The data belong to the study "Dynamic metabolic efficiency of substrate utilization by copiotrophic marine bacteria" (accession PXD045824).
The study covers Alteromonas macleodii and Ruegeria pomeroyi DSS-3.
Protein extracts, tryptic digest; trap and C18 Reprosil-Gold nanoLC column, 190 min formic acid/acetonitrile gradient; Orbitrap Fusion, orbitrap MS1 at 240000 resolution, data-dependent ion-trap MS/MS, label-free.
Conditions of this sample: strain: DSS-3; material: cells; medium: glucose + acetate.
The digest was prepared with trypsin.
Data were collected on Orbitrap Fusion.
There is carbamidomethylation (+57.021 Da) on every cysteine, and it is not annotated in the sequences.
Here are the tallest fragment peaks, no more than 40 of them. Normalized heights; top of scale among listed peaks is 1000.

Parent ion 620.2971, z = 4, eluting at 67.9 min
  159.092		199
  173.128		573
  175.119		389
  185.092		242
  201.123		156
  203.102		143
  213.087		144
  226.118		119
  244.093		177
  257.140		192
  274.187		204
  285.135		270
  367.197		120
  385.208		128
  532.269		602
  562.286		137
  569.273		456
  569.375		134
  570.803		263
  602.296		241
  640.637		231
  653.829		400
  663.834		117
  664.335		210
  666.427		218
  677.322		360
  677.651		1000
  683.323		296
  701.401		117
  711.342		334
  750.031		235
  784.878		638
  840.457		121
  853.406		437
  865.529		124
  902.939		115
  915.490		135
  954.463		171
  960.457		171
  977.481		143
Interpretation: ETSIQDVHFDKDSNRGEITMR
How sure: 0.99
Elemental formula: C102H164N32O38S | Calculated monoisotopic mass: 2477.1605 Da | Error: -0.5 ppm | Explained intensity: 59% | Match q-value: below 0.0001 | Protein match: Transporter, Tim44 family (SPO3886, Q5LLN6) | Protein's organism: Ruegeria pomeroyi | Precursor neutral mass: 2477.159 Da | Residues the ladder does not order: E1-T2, S3-I4, K11-D12, S13-M20
Labelled peaks:
- y13^2+, 784.88
- y9^2+, 532.27
- int. SI-CO, 173.13
- y14^3+, 569.27
- y14^2+, 853.41
- y11^2+, 653.83
- y1, 175.12
- y12^2+, 711.34
- y17^3+, 683.32
- int. HF, 285.14
- y15^3+, 602.30
- y19^3+, 750.03
- y16^3+, 640.64
- int. HF-CO, 257.14
- int. QD, 244.09
- y16^2+, 960.46
- int. SI, 201.12
- b2-H2O, 213.09
- a2, 203.10
- y15^2+, 902.94